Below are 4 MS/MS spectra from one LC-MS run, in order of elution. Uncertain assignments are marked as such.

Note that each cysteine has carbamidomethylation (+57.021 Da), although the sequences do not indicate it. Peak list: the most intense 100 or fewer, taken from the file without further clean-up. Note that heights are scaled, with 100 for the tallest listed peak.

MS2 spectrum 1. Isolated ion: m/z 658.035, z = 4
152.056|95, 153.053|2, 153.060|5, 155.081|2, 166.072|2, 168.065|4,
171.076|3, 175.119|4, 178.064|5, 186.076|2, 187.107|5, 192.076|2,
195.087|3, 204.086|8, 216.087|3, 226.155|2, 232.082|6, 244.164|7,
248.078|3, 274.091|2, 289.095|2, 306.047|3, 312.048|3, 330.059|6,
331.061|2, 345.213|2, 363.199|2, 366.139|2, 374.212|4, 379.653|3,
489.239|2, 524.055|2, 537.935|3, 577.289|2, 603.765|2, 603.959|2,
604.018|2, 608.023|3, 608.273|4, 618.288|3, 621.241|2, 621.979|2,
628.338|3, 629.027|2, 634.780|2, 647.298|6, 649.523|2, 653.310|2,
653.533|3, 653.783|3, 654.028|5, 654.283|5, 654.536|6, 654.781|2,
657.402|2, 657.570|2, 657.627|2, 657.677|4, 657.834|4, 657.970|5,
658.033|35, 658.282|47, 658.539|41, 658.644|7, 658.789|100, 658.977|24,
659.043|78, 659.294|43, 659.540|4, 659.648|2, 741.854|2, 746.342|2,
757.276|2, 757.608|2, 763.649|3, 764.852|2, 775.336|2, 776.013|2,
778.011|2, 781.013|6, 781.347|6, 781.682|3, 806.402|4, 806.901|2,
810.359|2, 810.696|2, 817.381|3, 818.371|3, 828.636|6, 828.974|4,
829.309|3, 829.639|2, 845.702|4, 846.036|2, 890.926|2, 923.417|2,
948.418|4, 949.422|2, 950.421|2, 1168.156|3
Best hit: CQGNRDENQSINHQMAQEDAQR, probable
Modified residues: only the fixed ones
Explained intensity: 20%
Precursor neutral mass: 2628.111 Da
Ion assignments:
mz,ion
658.282,prec++++ isotope
658.033,prec++++
781.347,y20+++ isotope
781.013,y20+++
654.536,prec-NH3++++ 3rd isotope
654.283,prec-NH3++++ 2nd isotope
654.028,prec-NH3++++ isotope
175.119,y1
948.418,y8
374.212,y3
653.783,prec-NH3++++
817.381,y7
781.682,y20+++ 2nd isotope
653.533,prec-H2O++++
618.288,y5
746.342,y6
489.239,y4
289.095,b2
950.421,y8 2nd isotope
949.422,y8 isotope

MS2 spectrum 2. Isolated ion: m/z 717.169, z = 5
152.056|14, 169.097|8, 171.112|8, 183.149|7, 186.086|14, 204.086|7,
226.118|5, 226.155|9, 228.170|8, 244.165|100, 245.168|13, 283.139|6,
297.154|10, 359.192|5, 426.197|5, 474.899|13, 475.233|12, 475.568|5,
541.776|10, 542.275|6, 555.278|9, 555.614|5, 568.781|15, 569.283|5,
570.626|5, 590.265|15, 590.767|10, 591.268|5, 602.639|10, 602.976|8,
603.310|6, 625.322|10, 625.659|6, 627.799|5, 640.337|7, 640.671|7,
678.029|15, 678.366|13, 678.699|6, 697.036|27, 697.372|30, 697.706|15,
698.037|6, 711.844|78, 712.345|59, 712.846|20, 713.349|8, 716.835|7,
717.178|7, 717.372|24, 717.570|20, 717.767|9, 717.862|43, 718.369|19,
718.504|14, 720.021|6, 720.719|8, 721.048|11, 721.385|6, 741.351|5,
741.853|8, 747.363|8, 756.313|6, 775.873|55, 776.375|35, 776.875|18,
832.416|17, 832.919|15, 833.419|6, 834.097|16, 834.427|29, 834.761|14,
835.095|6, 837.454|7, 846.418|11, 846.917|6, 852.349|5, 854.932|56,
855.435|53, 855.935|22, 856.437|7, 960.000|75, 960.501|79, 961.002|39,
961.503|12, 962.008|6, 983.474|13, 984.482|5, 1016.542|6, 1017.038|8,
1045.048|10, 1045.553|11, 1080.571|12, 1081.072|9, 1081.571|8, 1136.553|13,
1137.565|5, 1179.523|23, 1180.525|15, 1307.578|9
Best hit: KVPAQESQDVSGSRPAAPLIGAPANSEDTHLVDPK, confident
Modified residues: none
Explained intensity: 79%
Precursor neutral mass: 3580.809 Da
Ion assignments:
mz,ion
244.165,y2
960.501,b19++ isotope
711.844,y13++
960.000,b19++
712.345,y13++ isotope
854.932,b17++
775.873,y15++
855.435,b17++ isotope
961.002,b19++ 2nd isotope
776.375,y15++ isotope
697.372,b21+++ isotope
834.427,y25+++ isotope
697.036,b21+++
855.935,b17++ 2nd isotope
712.846,y13++ 2nd isotope
776.875,y15++ 2nd isotope
832.416,y16++
834.097,y25+++
678.029,b20+++
832.919,y16++ isotope
697.706,b21+++ 2nd isotope
186.086,internal AN
834.761,y25+++ 2nd isotope
983.474,b9
245.168,y2 isotope
474.899,y13+++
678.366,b20+++ isotope
475.233,y13+++ isotope
1080.571,b22++
961.503,b19++ 3rd isotope
721.048,b22+++ isotope
1045.553,b21++ isotope
846.418,b17-NH3++
1045.048,b21++
541.776,b10++
297.154,internal PAQ
625.322,y18+++
602.639,b18+++
1081.072,b22++ isotope
226.155,y2-H2O
555.278,y16+++
169.097,internal PA
228.170,b2
1081.571,b22++ 2nd isotope
720.719,b22+++
1017.038,b20++ isotope
171.112,internal IG
747.363,y14++
713.349,y13++ 3rd isotope
602.976,b18+++ isotope
640.671,b19+++ isotope
640.337,b19+++
856.437,b17++ 3rd isotope
846.917,b17-NH3++ isotope
603.310,b18+++ 2nd isotope
542.275,b10++ isotope
698.037,b21+++ 3rd isotope
721.385,b22+++ 2nd isotope
283.139,internal PAN
625.659,y18+++ isotope
835.095,y25+++ 3rd isotope
1016.542,b20++
833.419,y16++ 2nd isotope
678.699,b20+++ 2nd isotope
226.118,internal GAP
426.197,internal PAQE
475.568,y13+++ 2nd isotope
627.799,y11++
555.614,y16+++ isotope
359.192,y3
984.482,b9 isotope

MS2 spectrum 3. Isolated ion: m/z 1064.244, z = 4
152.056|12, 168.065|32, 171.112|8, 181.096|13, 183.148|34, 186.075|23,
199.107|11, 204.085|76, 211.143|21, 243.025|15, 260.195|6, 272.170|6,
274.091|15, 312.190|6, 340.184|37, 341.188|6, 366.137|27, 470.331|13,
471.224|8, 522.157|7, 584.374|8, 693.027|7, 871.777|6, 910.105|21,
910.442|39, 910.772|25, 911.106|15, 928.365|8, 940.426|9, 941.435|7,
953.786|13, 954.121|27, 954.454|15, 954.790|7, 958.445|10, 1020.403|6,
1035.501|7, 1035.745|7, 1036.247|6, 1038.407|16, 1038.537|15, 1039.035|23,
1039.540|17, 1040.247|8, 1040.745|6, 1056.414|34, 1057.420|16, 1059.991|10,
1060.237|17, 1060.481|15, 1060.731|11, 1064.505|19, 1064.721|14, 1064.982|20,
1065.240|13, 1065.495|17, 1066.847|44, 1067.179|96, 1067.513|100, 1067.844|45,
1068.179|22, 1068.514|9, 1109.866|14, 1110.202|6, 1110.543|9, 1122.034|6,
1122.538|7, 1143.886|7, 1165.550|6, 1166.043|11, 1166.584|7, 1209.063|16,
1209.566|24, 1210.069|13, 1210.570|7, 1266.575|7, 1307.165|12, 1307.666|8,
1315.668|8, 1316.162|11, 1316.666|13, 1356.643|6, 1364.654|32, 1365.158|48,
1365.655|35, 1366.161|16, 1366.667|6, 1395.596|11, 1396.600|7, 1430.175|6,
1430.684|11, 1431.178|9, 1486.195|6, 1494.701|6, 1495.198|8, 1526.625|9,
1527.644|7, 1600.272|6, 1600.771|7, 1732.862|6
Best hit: SSS(ph)PTSSLTQPIEMPTLSSS(ph)PTEERPTVGPGQQDNPLLK, possible; or S(ph)SSPTSSLTQPIEMPTLSSS(ph)PTEERPTVGPGQQDNPLLK, unlikely; or SS(ph)SPTSSLTQPIEMPTLSSS(ph)PTEERPTVGPGQQDNPLLK, unlikely
The doubt is over which residue is modified.
Precursor neutral mass: 4252.947 Da
Ion assignments (best match):
mz,ion
1067.513,y29+++ 2nd isotope
1067.179,y29+++ isotope
1365.158,y25++ isotope
1067.844,y29+++ 3rd isotope
1066.847,y29+++
910.442,y25+++ isotope
340.184,internal PIE
1365.655,y25++ 2nd isotope
1056.414,b10
1364.654,y25++
954.121,y26+++ isotope
910.772,y25+++ 2nd isotope
1209.566,y22++ isotope
1039.035,y19++ isotope
910.105,y25+++
1039.540,y19++ 2nd isotope
1060.237,prec-NH3++++ isotope
1057.420,b10 isotope
1038.407,b10-H2O
1209.063,y22++
1366.161,y25++ 3rd isotope
1038.537,y19++
911.106,y25+++ 3rd isotope
1060.481,prec-NH3++++ 2nd isotope
954.454,y26+++ 2nd isotope
1210.069,y22++ 2nd isotope
470.331,y4
953.786,y26+++
1316.666,y25-H3PO4++ 2nd isotope
1316.162,y25-H3PO4++ isotope
1430.684,y26++ isotope
1166.043,y21++ isotope
1060.731,prec-NH3++++ 3rd isotope
1395.596,b13
1059.991,prec-NH3++++
958.445,b10-H3PO4
1526.625,b14
1431.178,y26++ 2nd isotope
1315.668,y25-H3PO4++
1495.198,y27++ isotope
584.374,y5
928.365,b9
471.224,internal PIEM
1210.570,y22++ 3rd isotope
1396.600,b13 isotope
1122.538,y20++ isotope
522.157,b5-H2O
954.790,y26+++ 3rd isotope
1486.195,y27-NH3++
260.195,y2
1165.550,y21++
312.190,internal PTL
1430.175,y26++
341.188,internal PIE isotope
1494.701,y27++
1122.034,y20++

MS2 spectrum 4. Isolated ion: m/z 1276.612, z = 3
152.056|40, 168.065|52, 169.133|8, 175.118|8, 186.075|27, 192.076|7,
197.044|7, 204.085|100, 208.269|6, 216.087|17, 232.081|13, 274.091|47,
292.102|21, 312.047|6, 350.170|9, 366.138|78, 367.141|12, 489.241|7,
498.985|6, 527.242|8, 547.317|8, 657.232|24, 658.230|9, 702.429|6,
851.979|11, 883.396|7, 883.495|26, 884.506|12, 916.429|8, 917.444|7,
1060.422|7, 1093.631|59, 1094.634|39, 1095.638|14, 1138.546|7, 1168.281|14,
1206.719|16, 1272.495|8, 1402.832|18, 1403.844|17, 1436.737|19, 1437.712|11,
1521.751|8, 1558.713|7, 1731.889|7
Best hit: VSEPGTSSQQSDEILSESPS(ph)PSDPVLPLPALIQEGR at M+1, unlikely; or VSEPGTSSQQSDEILSES(ph)PSPSDPVLPLPALIQEGR at M+1, unlikely; or VSEPGTSSQQSDEILSESPSPS(ph)DPVLPLPALIQEGR at M+1, unlikely
The doubt is over which residue is modified.
Precursor neutral mass: 3826.814 Da (M+1 peak)
Ion assignments (best match):
mz,ion
1093.631,y10
1094.634,y10 isotope
883.495,y8
1402.832,y13
1403.844,y13 isotope
1206.719,y11
1095.638,y10 2nd isotope
884.506,y8 isotope
547.317,y10++
175.118,y1
1558.713,b15
489.241,y4

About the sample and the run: Enzyme used for proteolysis: trypsin. Fragmentation technique: HCD.